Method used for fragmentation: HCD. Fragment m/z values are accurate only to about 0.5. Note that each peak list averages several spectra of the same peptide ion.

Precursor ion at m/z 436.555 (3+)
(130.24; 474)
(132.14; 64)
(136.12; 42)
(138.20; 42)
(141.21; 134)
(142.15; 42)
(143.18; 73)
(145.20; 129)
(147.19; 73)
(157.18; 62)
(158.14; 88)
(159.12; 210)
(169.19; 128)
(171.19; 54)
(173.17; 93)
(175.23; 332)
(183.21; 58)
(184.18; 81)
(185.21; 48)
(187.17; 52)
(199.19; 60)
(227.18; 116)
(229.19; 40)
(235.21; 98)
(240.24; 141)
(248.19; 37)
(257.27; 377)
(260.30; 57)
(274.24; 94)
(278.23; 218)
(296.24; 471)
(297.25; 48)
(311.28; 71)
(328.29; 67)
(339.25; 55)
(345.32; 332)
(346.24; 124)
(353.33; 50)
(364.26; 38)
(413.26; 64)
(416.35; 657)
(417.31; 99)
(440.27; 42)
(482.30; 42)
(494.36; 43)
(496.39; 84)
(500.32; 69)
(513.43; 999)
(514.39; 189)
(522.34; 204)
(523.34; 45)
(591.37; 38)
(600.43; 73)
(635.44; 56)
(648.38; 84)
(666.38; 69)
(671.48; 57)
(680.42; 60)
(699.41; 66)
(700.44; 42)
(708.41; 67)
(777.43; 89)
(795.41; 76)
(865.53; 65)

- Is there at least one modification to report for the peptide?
  No, nothing to report.

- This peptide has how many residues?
  Its length is 12 residues.

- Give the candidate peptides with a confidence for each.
  SAHPEWSPAAVR
Match confidence: 0.99
Lower-ranked matches: -

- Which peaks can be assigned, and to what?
  175.23 = y1 +R, 274.24 = y2 +V, 345.32 = y3 +A, 173.17 = y3^2, 416.35 = y4 +A, 513.43 = y5 +P, 600.43 = y6 +S, 296.24 = b3 +SAH, 522.34 = b5 +PE, 708.41 = b6 +W, 795.41 = b7 +S, 482.30 = b9^2 +PA, 157.18 = y1-H2O, 158.14 = y1-NH3, 328.29 = y3-NH3, 496.39 = y5-NH3, 141.21 = b2-H2O, 278.23 = b3-H2O, 777.43 = b7-H2O, 494.36 = a5, 257.27 = y5^2 or y2-NH3, 417.31 = y4 M+1, 514.39 = y5 M+1, 523.34 = b5 M+1

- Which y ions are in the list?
  y1, y2, y3, y4, y5 and y6.

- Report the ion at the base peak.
  Peak at m/z 513.43, assigned y5: the last 5 residues (PAAVR), charge 1+.

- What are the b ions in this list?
  b3, b5, b6, b7 and b9.

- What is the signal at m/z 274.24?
  The peak at m/z 274.24 is y2: the last 2 residues (VR), charge 1+.